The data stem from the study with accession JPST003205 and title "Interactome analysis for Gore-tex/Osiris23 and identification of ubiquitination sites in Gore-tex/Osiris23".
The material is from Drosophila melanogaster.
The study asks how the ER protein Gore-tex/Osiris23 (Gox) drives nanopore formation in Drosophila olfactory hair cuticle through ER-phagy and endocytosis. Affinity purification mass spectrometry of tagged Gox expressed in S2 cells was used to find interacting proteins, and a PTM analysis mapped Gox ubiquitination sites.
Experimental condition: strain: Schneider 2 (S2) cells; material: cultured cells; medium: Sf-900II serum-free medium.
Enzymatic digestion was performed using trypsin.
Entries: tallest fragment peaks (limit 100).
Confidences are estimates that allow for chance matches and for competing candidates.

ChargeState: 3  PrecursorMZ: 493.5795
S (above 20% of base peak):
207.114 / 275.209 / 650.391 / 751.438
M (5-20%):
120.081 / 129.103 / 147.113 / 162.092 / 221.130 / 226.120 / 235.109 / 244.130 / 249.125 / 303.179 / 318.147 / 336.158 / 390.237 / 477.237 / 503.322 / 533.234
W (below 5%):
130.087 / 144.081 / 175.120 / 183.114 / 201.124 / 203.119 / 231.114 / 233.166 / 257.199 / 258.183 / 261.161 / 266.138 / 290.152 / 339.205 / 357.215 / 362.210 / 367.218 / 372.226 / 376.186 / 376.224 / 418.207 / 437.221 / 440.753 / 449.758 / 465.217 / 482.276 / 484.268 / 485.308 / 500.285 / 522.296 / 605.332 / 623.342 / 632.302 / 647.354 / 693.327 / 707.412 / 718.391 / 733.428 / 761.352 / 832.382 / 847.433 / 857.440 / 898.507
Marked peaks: 120.081 [imm F], 175.120 [y1], 303.179 [y2], 418.207 [y3], 482.276 [b5-H2O], 500.285 [b5], 533.234 [y4], 632.302 [y5], 647.354 [b6], 718.391 [b7], 761.352 [y6], 832.382 [y7], 847.433 [b8]
Candidates, best first:
  KGNSLFAEVDDQR (prob. 0.90)
PTMs: none
Precursor mass error: +0.4 ppm
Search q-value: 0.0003
Further peaks fit a co-eluting peptide: SFTFLDKK, 2+, precursor 493.27. Ions: 147.113 [y1], 235.109 [b2], 275.209 [y2], 336.158 [b3], 390.237 [y3], 503.322 [y4], 650.391 [y5], 751.438 [y6], 898.507 [y7]